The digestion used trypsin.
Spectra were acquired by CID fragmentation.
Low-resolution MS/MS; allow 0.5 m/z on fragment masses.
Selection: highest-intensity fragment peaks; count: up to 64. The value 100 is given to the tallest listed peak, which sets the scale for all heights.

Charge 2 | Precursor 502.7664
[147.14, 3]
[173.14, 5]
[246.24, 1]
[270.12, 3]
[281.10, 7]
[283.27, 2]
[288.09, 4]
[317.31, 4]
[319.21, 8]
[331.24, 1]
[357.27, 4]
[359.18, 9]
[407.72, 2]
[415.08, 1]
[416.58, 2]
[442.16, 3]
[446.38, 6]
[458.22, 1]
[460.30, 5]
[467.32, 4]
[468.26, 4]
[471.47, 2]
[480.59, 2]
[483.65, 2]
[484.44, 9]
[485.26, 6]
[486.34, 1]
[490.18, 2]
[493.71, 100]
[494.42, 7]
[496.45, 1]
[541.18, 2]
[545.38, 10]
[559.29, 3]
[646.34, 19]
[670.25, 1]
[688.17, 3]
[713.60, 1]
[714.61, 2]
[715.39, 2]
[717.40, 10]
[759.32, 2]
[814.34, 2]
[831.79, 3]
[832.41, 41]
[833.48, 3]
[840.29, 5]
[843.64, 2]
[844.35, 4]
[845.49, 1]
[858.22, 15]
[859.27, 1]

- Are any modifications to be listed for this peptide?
  None.

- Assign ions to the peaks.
  147.14: y1 +K
246.24: y2 +V
317.31: y3 +A
446.38: y4 +E
545.38: y5 +V
646.34: y6 +T
717.40: y7 +A
832.41: y8 +D
467.32: y9++ +T
173.14: b2 +AT
288.09: b3 +D
359.18: b4 +A
460.30: b5 +T
559.29: b6 +V
759.32: b8 +EA
270.12: b3-H2O
442.16: b5-H2O
493.71: prec-H2O++
833.48: y8 13C

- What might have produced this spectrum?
    ATDATVEAVK (almost certain, 99%)

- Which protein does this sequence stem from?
  Chaperonin GroEL (groEL, A0A1M5YVS5, Butyrivibrio fibrisolvens), residues 122 to 131.

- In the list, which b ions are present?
  b2, b3, b4, b5, b6 and b8.